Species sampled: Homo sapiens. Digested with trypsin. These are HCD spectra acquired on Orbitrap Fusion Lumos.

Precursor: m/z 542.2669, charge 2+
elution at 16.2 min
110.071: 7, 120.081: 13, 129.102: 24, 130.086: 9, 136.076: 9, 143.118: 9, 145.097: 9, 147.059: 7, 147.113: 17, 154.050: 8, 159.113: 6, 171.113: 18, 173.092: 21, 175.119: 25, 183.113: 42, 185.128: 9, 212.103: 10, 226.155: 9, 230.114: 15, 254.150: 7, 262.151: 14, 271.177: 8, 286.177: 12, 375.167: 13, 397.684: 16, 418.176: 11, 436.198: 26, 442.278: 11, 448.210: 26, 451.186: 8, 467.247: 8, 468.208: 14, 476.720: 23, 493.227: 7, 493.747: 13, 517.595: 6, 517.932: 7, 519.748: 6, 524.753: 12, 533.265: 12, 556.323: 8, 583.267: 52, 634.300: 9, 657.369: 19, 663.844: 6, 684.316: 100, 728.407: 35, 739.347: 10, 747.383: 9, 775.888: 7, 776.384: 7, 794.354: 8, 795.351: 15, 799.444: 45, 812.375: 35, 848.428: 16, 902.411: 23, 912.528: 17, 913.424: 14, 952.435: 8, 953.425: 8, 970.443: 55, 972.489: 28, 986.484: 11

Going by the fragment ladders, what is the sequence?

Precursor m/z = 542.2669, charge = 2+, neutral mass = 1082.519 Da.

y series read C-terminus first; origin at water plus a proton (19.018):
y1 175.119: +156.101 = R
y2 262.151: +87.032 = S
y? 436.198: +174.047 = tentatively S + S
y? 583.267: +147.069 = F
y? 684.316: +101.049 = T
y? 812.375: +128.059 = Q
y? 913.424: +101.049 = T
y? 970.443: +57.019 = G
From: last y ion; to: whole peptide (MH+); difference: 113.08 = L/I

These singly charged ions give only part of the sequence: LGTQTF(174.047 Da)SR. Each L may be isoleucine.

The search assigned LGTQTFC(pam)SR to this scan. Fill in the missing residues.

- C(pam): calculated 174.046, observed 174.047
Whole peptide: calculated 1082.518 Da, measured 1082.519.

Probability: 90%
Matched peaks: {"y5": 684.316, "y8": 970.443, "y4": 583.267, "y6": 812.375, "y7-H2O²⁺": 448.210, "y3": 436.198, "y1": 175.119, "y8-H2O²⁺": 476.720, "b2": 171.113, "y6-H2O²⁺": 397.684, "y6-NH3": 795.351, "TQ internal": 230.114, "y7": 913.424, "y2": 262.151, "Imm-F": 120.081, "precursor-H2O²⁺": 533.265, "TQ-H2O internal": 212.103, "a2": 143.118, "y8-NH3": 953.425, "y8-H2O": 952.435, "b3-H2O": 254.150}